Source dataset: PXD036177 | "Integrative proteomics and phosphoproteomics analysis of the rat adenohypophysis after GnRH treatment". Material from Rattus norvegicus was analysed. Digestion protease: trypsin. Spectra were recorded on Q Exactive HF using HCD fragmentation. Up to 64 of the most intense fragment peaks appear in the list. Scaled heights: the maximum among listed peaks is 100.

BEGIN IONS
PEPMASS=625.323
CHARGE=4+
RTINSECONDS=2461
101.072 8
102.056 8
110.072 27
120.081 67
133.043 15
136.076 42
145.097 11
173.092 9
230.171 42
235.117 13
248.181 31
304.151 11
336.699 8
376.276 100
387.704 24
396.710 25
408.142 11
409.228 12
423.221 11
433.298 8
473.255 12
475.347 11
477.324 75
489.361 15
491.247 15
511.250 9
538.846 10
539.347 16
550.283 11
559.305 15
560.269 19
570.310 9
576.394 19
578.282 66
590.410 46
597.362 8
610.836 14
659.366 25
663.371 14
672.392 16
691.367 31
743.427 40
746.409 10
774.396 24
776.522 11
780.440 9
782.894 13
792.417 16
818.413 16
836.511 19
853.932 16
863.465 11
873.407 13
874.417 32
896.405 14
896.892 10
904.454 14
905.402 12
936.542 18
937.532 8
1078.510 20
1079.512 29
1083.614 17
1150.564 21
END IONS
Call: [TMT6plex]-TC[Carbamidomethyl]SLTAASC[Carbamidomethyl]PHFC[Carbamidomethyl]SVLTK[TMT6plex] [0.99]
PTMs: a TMT 6/10/11-plex tag on the N-terminus, carbamidomethylation on C2, carbamidomethylation on C9, carbamidomethylation on C13 and a TMT 6/10/11-plex tag on K18
Molecular formula: C101[13C]8H178N26[15N]2O32S3
Calculated monoisotopic mass: 2497.2533 Da
Share of listed intensity explained: 58%
Bond coverage: 15 of 17
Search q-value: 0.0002
Fragment annotation: y1 (376.276); y2 (477.324); y3 (590.410); y5 (776.522); y6 (936.542); y7 (1083.614); y8++ (610.836); y9++ (659.366); y11++ (782.894); y12++ (818.413); y13++ (853.932); y14++ (904.454); b2 (491.247); b3 (578.282); b4 (691.367); b5 (792.417); b6 (863.465); b14++ (905.402); b3-H2O (560.269); b5-H2O (774.396); b14-H2O++ (896.405); a3 (550.283); a4 (663.371); TA-CO internal (145.097); TA internal (173.092); Imm-H (110.072); Imm-F (120.081); Imm-C(cam) (133.043); intact tag (230.171)